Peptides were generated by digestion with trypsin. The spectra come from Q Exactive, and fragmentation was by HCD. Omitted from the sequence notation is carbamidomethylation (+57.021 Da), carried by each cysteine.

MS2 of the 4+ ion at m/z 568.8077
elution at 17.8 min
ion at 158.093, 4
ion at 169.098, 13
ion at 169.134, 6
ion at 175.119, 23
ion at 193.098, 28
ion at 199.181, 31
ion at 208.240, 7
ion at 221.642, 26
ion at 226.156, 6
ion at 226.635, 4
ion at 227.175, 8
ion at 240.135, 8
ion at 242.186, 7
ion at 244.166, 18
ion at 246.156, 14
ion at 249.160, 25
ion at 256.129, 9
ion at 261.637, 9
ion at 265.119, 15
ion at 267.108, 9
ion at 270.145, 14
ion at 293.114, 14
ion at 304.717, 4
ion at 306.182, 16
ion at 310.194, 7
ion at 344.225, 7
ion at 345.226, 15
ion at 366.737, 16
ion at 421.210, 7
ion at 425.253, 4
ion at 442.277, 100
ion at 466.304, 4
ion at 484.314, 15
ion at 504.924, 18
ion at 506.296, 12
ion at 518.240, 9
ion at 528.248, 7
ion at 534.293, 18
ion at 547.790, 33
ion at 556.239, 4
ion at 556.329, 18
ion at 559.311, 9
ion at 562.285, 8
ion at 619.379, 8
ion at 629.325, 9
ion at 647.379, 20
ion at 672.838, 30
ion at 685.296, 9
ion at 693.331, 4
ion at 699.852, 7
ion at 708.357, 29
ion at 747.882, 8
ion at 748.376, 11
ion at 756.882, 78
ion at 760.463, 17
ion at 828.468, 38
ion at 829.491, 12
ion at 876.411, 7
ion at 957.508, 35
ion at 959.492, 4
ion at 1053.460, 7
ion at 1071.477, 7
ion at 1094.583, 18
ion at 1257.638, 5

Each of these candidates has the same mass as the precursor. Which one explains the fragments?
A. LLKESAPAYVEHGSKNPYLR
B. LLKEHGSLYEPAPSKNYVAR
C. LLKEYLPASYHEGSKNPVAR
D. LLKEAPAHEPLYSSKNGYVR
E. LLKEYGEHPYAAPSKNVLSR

C fits best.

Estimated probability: 0.99
Assigned peaks: 158.093 -> y1-NH3; 169.098 -> int(PA); 169.134 -> b3-H2O²⁺; 175.119 -> y1; 199.181 -> a2; 221.642 -> y4²⁺; 227.175 -> b2; 242.186 -> int(LK); 246.156 -> y2; 256.129 -> int(PAS); 265.119 -> int(EY-CO); 267.108 -> int(HE); 293.114 -> int(EY); 345.226 -> y3; 421.210 -> int(KEY); 425.253 -> y4-NH3; 442.277 -> y4; 466.304 -> b4-H2O; 484.314 -> b4; 504.924 -> y14³⁺; 534.293 -> int(LKEY); 547.790 -> y10²⁺; 556.329 -> y5; 619.379 -> a5; 629.325 -> y11²⁺; 647.379 -> b5; 672.838 -> y12²⁺; 685.296 -> int(PASYHE); 699.852 -> y13-NH3²⁺; 708.357 -> y13²⁺; 747.882 -> y14-H2O²⁺; 748.376 -> y14-NH3²⁺; 756.882 -> y14²⁺; 760.463 -> b6; 828.468 -> y8; 957.508 -> y9; 1094.583 -> y10; 1257.638 -> y11